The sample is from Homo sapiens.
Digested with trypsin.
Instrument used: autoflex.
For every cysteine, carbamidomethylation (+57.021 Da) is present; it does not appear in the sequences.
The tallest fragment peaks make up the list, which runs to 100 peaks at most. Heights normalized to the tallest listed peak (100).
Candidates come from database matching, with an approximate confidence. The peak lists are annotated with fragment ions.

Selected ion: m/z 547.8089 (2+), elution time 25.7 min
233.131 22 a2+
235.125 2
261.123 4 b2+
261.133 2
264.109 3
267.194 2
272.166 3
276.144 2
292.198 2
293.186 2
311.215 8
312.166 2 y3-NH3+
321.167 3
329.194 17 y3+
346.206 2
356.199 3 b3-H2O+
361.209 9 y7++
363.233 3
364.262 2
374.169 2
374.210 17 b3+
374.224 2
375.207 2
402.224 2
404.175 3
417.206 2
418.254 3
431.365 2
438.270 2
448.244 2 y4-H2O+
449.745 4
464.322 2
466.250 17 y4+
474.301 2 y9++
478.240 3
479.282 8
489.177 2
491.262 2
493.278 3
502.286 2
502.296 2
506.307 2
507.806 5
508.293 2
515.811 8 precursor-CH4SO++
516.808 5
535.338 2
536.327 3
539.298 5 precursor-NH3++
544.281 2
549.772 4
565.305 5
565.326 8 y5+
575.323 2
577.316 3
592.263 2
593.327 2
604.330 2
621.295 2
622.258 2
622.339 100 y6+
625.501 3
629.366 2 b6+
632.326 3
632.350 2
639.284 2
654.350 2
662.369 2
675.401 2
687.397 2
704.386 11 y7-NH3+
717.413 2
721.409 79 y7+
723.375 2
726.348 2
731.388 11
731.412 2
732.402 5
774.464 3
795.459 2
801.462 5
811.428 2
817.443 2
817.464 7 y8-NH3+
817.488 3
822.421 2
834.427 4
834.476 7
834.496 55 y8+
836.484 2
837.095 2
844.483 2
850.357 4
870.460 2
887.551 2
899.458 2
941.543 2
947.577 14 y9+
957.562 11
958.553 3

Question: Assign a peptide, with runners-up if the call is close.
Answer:
1) M(+15.99)LLVGVHGPR (0.99)

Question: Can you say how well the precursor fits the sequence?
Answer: The calculated value is m/z 547.8106, and the resulting error is -3.1 ppm.